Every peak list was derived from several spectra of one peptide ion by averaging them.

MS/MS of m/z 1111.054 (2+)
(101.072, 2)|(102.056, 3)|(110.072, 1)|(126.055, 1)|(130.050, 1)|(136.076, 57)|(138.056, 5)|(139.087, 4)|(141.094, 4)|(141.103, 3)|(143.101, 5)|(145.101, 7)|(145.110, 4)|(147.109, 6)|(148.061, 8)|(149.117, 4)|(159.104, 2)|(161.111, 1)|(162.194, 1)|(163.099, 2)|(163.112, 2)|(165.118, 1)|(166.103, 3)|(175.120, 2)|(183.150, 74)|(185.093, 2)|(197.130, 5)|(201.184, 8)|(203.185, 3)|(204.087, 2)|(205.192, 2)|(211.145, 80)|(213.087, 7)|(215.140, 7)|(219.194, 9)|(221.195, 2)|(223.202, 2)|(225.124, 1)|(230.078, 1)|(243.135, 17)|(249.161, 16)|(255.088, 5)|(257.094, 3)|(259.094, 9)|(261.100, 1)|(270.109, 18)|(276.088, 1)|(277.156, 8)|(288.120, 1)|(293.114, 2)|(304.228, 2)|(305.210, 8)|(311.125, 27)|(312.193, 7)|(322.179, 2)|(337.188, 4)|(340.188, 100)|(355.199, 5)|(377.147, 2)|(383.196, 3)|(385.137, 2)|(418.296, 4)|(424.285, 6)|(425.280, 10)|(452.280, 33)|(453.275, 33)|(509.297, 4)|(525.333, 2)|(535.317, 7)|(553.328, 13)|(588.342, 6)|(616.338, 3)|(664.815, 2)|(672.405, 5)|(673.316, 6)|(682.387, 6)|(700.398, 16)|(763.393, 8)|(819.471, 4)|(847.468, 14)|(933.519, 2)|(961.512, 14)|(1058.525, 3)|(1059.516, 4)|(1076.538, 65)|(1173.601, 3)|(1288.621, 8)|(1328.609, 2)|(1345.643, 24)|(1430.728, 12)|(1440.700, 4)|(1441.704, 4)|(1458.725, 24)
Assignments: 148.061 is y1 +E, 311.125 is y2 +Y, 763.393 is y6, 452.280 is b1 +[+304.2054]-F, 553.328 is b2 +T, 700.398 is b3 +F, 847.468 is b4 +F, 961.512 is b5 +N, 1076.538 is b6 +D, 1173.601 is b7 +P, 1288.621 is b8 +D, 1345.643 is b9 +G, 1458.725 is b10 +L, 130.050 is y1-H2O, 293.114 is y2-H2O, 535.317 is b2-H2O, 682.387 is b3-H2O, 1058.525 is b6-H2O, 1059.516 is b6-NH3, 1328.609 is b9-NH3, 1441.704 is b10-NH3, 424.285 is a1, 525.333 is a2, 672.405 is a3, 819.471 is a4, 933.519 is a5, 1430.728 is a10, 270.109 is internal-PDG, 322.179 is internal-PLE-H2O, 340.188 is internal-PLE, 377.147 is internal-FND, 383.196 is internal-PDGL, 385.137 is internal-DPDG, 453.275 is internal-LPLE, 616.338 is internal-PLELY, 102.056 is immonium E, 136.076 is immonium Y, 305.210 is cleaved tag
Rank 1: [+304.2054]-FTFFNDPDGLPLELYE [near certain]
Mods: an iTRAQ 8-plex tag on the N-terminus
Backbone bonds with an ion: 12 of 15
Protein: Uncharacterized protein YaeR (yaeR, P52096)
Protein positions: 113-128
Organism: Escherichia coli

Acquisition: Sample source (organism): Escherichia coli. Fragmentation was done with HCD.